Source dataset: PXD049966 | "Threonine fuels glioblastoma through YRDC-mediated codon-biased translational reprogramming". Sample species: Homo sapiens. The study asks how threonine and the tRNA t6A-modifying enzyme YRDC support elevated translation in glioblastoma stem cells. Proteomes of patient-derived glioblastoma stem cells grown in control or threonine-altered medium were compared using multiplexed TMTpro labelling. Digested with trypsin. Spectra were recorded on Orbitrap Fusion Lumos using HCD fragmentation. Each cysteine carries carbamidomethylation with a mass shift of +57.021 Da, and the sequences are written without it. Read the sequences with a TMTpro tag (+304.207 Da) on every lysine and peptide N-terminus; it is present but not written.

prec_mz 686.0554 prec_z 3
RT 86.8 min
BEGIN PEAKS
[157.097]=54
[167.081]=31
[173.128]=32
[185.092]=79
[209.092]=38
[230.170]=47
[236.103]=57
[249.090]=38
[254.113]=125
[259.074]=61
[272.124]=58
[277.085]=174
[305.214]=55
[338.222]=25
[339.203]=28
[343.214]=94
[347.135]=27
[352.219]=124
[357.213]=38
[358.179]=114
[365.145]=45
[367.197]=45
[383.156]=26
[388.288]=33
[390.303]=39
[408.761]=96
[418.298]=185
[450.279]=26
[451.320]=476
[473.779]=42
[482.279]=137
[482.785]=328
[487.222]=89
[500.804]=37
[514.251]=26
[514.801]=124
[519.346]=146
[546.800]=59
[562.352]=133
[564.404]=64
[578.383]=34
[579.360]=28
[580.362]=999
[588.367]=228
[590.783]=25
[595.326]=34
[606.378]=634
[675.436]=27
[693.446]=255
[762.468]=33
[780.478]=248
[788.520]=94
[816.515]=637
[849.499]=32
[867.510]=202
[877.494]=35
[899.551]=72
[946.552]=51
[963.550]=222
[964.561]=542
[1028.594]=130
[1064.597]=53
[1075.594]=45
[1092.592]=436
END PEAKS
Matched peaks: internal SP-CO 157.097 | internal SP-H2O 167.081 | internal SP 185.092 | internal M(ox)E-CO 249.090 | internal PSS-H2O 254.113 | internal M(ox)E-H2O 259.074 | internal PSS 272.124 | internal M(ox)E 277.085 | tag ion 305.214 | y3-H2O²⁺ 338.222 | internal PLM(ox) 358.179 | a1 390.303 | b1 418.298 | y1 451.320 | y6-H2O²⁺ 473.779 | y6²⁺ 482.785 | internal PLM(ox)E 487.222 | internal PSSIE 514.251 | b2 519.346 | y2-H2O 562.352 | a3 578.383 | y2 580.362 | b3-H2O 588.367 | b3 606.378 | y3-H2O 675.436 | y3 693.446 | y4-H2O 762.468 | y4 780.478 | a5 788.520 | b5 816.515 | y5-H2O 849.499 | y5 867.510 | b6-CH4SO 899.551 | y6-H2O 946.552 | b6 963.550 | y6 964.561 | b7-CH4SO 1028.594 | a7 1064.597 | y7-H2O 1075.594 | b7 1092.592
Potential peptides:
  ITSPLM(ox)EPSSIEK - almost certain, 99%
Modifications: oxidation on M6
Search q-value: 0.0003
Protein: Proteasome subunit alpha type-5 (PSMA5, P28066)
Organism: Homo sapiens
Neutral mass: 2055.144 Da